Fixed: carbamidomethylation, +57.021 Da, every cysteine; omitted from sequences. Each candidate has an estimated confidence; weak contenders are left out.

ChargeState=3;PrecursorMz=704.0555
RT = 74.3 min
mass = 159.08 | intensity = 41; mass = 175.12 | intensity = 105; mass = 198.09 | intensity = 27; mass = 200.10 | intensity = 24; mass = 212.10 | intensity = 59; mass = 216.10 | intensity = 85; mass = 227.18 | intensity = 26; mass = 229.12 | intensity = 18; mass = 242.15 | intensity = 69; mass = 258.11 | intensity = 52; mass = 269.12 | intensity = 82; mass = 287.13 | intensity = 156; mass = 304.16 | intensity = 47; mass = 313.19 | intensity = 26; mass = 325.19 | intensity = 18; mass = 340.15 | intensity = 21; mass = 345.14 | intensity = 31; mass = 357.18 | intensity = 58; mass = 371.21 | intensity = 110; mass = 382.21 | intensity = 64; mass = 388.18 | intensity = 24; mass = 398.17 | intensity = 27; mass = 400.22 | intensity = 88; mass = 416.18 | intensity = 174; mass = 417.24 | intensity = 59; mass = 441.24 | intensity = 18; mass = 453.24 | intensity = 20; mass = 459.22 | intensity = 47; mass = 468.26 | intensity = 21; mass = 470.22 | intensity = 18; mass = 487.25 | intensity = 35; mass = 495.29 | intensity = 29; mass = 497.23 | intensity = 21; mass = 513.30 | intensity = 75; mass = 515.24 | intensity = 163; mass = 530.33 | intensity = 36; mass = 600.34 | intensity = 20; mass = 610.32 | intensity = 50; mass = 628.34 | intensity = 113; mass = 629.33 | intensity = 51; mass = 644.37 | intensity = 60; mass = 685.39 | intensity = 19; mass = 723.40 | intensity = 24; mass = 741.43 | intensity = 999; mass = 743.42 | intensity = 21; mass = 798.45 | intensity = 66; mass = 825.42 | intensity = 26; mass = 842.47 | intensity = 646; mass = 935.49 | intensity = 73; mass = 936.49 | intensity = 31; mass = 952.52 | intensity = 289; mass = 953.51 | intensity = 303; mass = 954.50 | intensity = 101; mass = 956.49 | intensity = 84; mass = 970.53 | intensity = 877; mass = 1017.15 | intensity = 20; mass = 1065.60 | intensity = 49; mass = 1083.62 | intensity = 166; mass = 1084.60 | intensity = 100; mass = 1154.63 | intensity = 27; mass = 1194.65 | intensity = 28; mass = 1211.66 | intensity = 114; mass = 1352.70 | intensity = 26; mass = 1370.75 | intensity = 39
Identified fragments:
175.12 y1
304.16 y2
417.24 y3
530.33 y4
644.37 y5
371.21 y6^2
842.47 y7
970.53 y8
1083.62 y9
1211.66 y11
798.45 y15^2
159.08 b2
287.13 b3
416.18 b4
515.24 b5
628.34 b6
741.43 b7
956.49 b10
400.22 y3-NH3
513.30 y4-NH3
952.52 y8-H2O
953.51 y8-NH3
1065.60 y9-H2O
1194.65 y11-NH3
269.12 b3-H2O
398.17 b4-H2O
497.23 b5-H2O
610.32 b6-H2O
723.40 b7-H2O
1352.70 b14-NH3
388.18 a4
600.34 a6
198.09 internal SQ-H2O
200.10 internal AGA
212.10 internal PN
216.10 internal SQ
227.18 internal IL
229.12 internal EV
242.15 internal IQ
258.11 internal QE
313.19 internal AIQ
325.19 internal PNL
345.14 internal SQE
357.18 internal QEV
Interpretation: ASQEVILSAGAIQTPNLLER
Posterior probability: 99%
PTMs: none; Calculated mass: 2109.1430 Da; Matched intensity: 88%; Protein: Glucose-methanol-choline oxidoreductase N-terminal domain-containing protein (SMACR_00180, A0A8S9A8V0); Residues: 275-294; Species: Sordaria macrospora; Observed mass: 2109.145 Da; Residues the ladder does not order: A1-S2, S8-A9

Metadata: The sample derives from Sordaria macrospora. The sample: strain: R19027 (wild type); genotype: wild type; genome: PRJNA391581; material: mycelium; time: 7 days; medium: BMM liquid medium; method: trypsin digestion, pH 8. The digestion used trypsin.